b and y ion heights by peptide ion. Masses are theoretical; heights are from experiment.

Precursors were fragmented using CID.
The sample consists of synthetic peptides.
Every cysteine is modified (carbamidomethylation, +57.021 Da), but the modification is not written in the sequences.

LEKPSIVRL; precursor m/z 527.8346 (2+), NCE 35
234.6445 1 b4++
243.1339 4 b2
278.1605 1 b5++
288.2030 1 y2
342.7238 5 y6++
371.2289 3 b3
384.2367 1 b7++
387.2714 3 y3
406.7713 53 y7++
462.2873 15 b8++
468.2816 1 b4
471.2926 15 y8++
500.3555 2 y4
555.3137 1 b5
587.3875 4 y5
668.3978 1 b6
684.4403 100 y6
767.4662 1 b7
812.5353 8 y7
923.5673 1 b8
941.5778 1 y8

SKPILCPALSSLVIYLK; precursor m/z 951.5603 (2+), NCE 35
313.1870 1 b3
423.2602 5 y3
426.2711 1 b4
434.2415 1 b8++
518.3260 1 y9++
534.2995 1 b10++
536.3442 4 y4
539.3552 4 b5
577.8156 1 b11++
602.3710 2 y11++
634.3575 1 b12++
635.4127 2 y5
682.3864 8 y12++
683.8918 3 b13++
699.3858 11 b6
738.9283 1 y13++
740.4338 1 b14++
748.4968 1 y6
795.4704 1 y14++
796.4386 1 b7
821.9655 1 b15++
835.5287 4 y7
843.9968 100 y15++
867.4757 1 b8
878.5075 2 b16++
908.0443 2 y16++
922.5608 11 y8
980.5598 4 b9
1035.6449 3 y9
1067.5918 2 b10
1106.6820 2 y10
1154.6238 1 b11
1203.7347 63 y11
1267.7079 2 b12
1363.7654 33 y12
1366.7762 4 b13
1476.8495 16 y13
1479.8604 6 b14
1589.9335 1 y14
1642.9237 2 b15
1686.9863 7 y15
1756.0077 1 b16

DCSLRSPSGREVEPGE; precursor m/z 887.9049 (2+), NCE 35
276.0649 1 b2
302.1347 3 y3
363.0969 1 b3
431.1772 1 y4
452.2031 1 b8++
476.1810 1 b4
480.2251 1 y9++
530.2457 1 y5
558.7643 3 b10++
572.2675 1 y11++
623.2856 5 b11++
632.2820 3 b5
650.3180 2 y12++
672.8199 3 b12++
706.8600 2 y13++
719.3141 2 b6
737.3412 24 b13++
750.3761 3 y14++
785.8676 1 b14++
814.3783 19 b15++
815.3893 7 y7
816.3669 2 b7
830.3914 100 y15++
903.3989 1 b8
959.4429 1 y9
960.4203 1 b9
1056.4956 5 y10
1116.5215 1 b10
1143.5277 5 y11
1245.5641 1 b11
1299.6288 1 y12
1344.6324 1 b12
1412.7129 1 y13
1473.6750 1 b13
1499.7449 1 y14
1627.7493 1 b15

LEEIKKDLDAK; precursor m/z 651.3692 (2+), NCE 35
218.1499 31 y2
243.1339 16 b2
281.1476 1 y5++
307.1814 1 b5++
333.1768 3 y3
345.1951 1 y6++
371.2289 1 b6++
372.1765 21 b3
409.2425 2 y7++
446.2609 25 y4
465.7846 8 y8++
485.2606 12 b4
485.2844 12 b8++
530.3058 40 y9++
542.7979 8 b9++
561.2878 15 y5
578.3164 9 b10++
594.8271 13 y10++
613.3555 4 b5
689.3828 32 y6
741.4505 8 b6
817.4778 30 y7
856.4775 25 b7
930.5618 21 y8
969.5615 8 b8
1059.6045 12 y9
1084.5885 100 b9
1155.6256 16 b10
1188.6471 1 y10